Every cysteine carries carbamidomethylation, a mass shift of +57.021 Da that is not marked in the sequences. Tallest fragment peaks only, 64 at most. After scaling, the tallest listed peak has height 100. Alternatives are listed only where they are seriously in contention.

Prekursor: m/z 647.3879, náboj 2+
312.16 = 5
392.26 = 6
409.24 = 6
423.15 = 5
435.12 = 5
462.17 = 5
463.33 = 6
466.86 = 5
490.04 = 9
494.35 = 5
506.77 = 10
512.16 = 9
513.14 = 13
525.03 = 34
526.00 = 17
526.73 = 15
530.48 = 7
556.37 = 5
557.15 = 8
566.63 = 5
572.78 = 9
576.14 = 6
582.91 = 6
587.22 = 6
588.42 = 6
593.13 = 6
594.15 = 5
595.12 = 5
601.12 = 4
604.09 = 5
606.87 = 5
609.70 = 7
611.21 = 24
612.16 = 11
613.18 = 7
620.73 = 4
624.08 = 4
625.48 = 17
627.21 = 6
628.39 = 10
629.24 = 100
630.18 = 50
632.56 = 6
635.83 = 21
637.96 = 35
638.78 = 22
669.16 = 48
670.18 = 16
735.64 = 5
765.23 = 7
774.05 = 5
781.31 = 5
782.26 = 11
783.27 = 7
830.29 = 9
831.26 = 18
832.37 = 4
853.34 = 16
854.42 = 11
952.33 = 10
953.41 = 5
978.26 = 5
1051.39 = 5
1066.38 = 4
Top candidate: EIVVAIPLFHR [99%]
Modified residues: none
Theoretical neutral mass: 1292.7605 Da
Mass error: +0.6 ppm
Explained intensity: 27%
Neutral mass: 1292.761 Da
Fragment matches:
312.16 = 5 y2
392.26 = 6 ?
409.24 = 6 ?
423.15 = 5 b4-H2O
435.12 = 5 ?
462.17 = 5 ?
463.33 = 6 ?
466.86 = 5 ?
490.04 = 9 ?
494.35 = 5 ?
506.77 = 10 ?
512.16 = 9 b5
513.14 = 13 ?
525.03 = 34 ?
526.00 = 17 ?
526.73 = 15 ?
530.48 = 7 ?
556.37 = 5 ?
557.15 = 8 ?
566.63 = 5 ?
572.78 = 9 ?
576.14 = 6 ?
582.91 = 6 ?
587.22 = 6 ?
588.42 = 6 ?
593.13 = 6 ?
594.15 = 5 ?
595.12 = 5 ?
601.12 = 4 ?
604.09 = 5 ?
606.87 = 5 ?
609.70 = 7 ?
611.21 = 24 ?
612.16 = 11 ?
613.18 = 7 ?
620.73 = 4 ?
624.08 = 4 ?
625.48 = 17 b6
627.21 = 6 ?
628.39 = 10 ?
629.24 = 100 ?
630.18 = 50 ?
632.56 = 6 ?
635.83 = 21 ?
637.96 = 35 prec-H2O++
638.78 = 22 ?
669.16 = 48 y5
670.18 = 16 y5 iso1
735.64 = 5 ?
765.23 = 7 y6-NH3
774.05 = 5 ?
781.31 = 5 ?
782.26 = 11 y6
783.27 = 7 y6 iso1
830.29 = 9 ?
831.26 = 18 ?
832.37 = 4 ?
853.34 = 16 y7
854.42 = 11 y7 iso1
952.33 = 10 y8
953.41 = 5 y8 iso1
978.26 = 5 ?
1051.39 = 5 y9
1066.38 = 4 ?

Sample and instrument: Organism of origin: Ceratopteris richardii. Sample conditions: run type: fraction series; material: frond extract; extract: native extract, size exclusion chromatography. Protease used: trypsin. MS/MS acquired on Orbitrap Fusion. MS2 resolution: low (0.5 m/z tolerance).